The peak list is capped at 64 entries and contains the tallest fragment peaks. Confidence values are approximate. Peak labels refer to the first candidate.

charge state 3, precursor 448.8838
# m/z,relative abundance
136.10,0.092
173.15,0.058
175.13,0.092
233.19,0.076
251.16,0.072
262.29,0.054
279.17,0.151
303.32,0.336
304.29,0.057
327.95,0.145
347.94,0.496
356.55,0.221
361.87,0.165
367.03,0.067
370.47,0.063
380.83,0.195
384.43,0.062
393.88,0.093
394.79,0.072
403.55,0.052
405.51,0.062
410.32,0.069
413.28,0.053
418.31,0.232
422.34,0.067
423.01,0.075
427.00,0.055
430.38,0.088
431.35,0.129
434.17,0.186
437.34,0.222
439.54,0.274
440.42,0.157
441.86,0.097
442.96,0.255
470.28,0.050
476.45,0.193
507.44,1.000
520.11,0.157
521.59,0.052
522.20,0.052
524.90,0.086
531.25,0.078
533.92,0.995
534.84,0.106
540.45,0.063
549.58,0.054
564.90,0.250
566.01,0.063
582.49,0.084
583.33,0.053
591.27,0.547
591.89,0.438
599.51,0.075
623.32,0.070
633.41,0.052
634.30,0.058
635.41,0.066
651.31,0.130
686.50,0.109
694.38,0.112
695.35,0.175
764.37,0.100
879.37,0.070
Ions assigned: {"imm Y": 136.10, "y1": 175.13, "a2": 251.16, "b2": 279.17, "y2": 303.32, "y5^2+": 347.94, "y8^3+": 356.55, "y3": 418.31, "prec-H2O^3+": 442.96, "y7^2+": 476.45, "b4": 522.20, "y8-H2O^2+": 524.90, "y8^2+": 533.92, "y9-H2O^2+": 582.49, "y9^2+": 591.27, "b5-NH3": 634.30, "b5": 651.31, "y5": 694.38}
Sequence: YDDKEYLDKR
Confidence: 99%
Precursor error: -4.6 ppm | Share of listed intensity explained: 42% | Cleavages seen: 8 of 9 | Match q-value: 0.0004 | Precursor neutral mass: 1343.630 Da | Residues the ladder does not order: Y6-L7

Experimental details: In terms of species, the sample is from Magallana gigas. The sample: material: gill mitochondria; extract: phosphoprotein-enriched mitochondrial proteins. Protease: trypsin. Fragmentation technique: CID. The fragment scans are low resolution (about ±0.5 m/z).